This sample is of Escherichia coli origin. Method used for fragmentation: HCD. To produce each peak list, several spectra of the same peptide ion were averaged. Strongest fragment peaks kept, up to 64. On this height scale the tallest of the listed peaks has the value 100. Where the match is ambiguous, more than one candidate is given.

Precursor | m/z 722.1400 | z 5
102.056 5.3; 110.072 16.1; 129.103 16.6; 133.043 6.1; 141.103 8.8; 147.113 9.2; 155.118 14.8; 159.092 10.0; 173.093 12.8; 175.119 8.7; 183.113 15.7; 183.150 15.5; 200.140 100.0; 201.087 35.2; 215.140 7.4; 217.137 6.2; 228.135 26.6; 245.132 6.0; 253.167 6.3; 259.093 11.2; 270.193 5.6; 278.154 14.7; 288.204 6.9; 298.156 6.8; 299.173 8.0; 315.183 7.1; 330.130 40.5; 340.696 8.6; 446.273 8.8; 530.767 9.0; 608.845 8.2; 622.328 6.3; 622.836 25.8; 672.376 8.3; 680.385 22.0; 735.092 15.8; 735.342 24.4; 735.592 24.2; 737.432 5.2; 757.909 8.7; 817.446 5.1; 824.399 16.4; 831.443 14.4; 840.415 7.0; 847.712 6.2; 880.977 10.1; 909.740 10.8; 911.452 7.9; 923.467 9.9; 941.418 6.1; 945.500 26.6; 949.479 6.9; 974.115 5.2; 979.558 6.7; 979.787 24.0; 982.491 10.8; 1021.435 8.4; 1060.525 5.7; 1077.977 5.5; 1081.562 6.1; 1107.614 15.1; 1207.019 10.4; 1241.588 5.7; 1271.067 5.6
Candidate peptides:
* NIAEEIPIWKEELC[Carbamidomethyl]TQC[Carbamidomethyl]NHC[Carbamidomethyl]VAAC[Carbamidomethyl]PHSAIR - high, 99%
Modifications: carbamidomethylation on C14, carbamidomethylation on C17, carbamidomethylation on C20 and carbamidomethylation on C24
Molecular formula: C152H240N46O48S4
Theoretical neutral mass: 3605.6636 Da
From protein: Probable pyruvate-flavodoxin oxidoreductase (ydbK, P52647)
Residues: 676-705
Residues the ladder does not order: N1-I2, E4-I6, P7-I8, T15-H19, P25-H26, S27-A28
What each peak is: 175.119 (y1 +R) | 288.204 (y2 +I) | 446.273 (y4 +SA) | 680.385 (y6 +PH) | 340.696 (y6²⁺) | 840.415 (y7 +C[Carbamidomethyl]) | 911.452 (y8 +A) | 982.491 (y9 +A) | 1081.562 (y10 +V) | 1241.588 (y11 +C[Carbamidomethyl]) | 941.418 (y16²⁺) | 1021.435 (y17²⁺ +C[Carbamidomethyl]) | 1077.977 (y18²⁺ +L) | 1207.019 (y20²⁺ +EE) | 1271.067 (y21²⁺ +K) | 847.712 (y21³⁺) | 909.740 (y22³⁺ +W) | 979.787 (y24³⁺ +PI) | 228.135 (b2 +NI) | 299.173 (b3 +A) | 270.193 (y2-H2O) | 200.140 (a2) | 330.130 (internal AEE) | 102.056 (imm E) | 110.072 (imm H) | 133.043 (imm C(cam)) | 159.092 (imm W)